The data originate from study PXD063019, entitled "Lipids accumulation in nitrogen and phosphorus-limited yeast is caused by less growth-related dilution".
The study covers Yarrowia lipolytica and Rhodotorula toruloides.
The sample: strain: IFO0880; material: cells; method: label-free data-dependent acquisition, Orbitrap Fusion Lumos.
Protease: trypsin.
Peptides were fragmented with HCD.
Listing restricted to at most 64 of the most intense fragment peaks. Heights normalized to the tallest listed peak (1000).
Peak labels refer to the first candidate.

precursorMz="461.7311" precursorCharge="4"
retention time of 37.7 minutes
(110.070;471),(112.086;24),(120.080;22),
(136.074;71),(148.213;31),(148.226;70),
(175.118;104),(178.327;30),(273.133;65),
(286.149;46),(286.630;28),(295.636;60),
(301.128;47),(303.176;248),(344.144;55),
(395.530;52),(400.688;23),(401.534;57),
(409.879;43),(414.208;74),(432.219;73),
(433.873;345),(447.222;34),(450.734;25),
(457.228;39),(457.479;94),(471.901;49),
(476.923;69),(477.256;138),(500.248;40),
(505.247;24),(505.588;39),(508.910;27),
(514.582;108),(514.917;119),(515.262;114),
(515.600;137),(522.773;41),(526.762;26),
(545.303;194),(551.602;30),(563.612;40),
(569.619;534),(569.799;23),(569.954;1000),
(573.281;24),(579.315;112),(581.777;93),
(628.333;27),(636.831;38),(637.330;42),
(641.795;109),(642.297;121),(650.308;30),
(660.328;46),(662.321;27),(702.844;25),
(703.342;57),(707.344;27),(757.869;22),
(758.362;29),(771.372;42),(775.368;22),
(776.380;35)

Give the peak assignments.
H immonium (110.070); R-NH3 immonium (112.086); Y immonium (136.074); y1 (175.118); a2 (273.133); y2-NH3 (286.149); b4^2 (286.630); b2 (301.128); y2 (303.176); b5^2 (344.144); b9^3 (395.530); b6^2 (400.688); y3-H2O (414.208); y3 (432.219); b10^3 (433.873); b7^2 (457.228); prec-NH3^4 (457.479); y11^3 (476.923); internal-DRDL (500.248); b12^3 (514.582); b12^3 13C (514.917); y12^3 (515.262); y12^3 13C (515.600); y8^2 (522.773); b8-NH3^2 (526.762); y4 (545.303); y13^3 (569.619); y13^3 13C (569.954); y9^2 (579.315); y10^2 (636.831); y10^2 13C (637.330); b10-NH3^2 (641.795); b10-NH3^2 13C (642.297); b10^2 (650.308); y5 (660.328); b12^2 (771.372)

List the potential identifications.
1. HYDRDLIRDDLEQR, near certain, 99%

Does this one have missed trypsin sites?
The peptide has 2, after R4 and R8.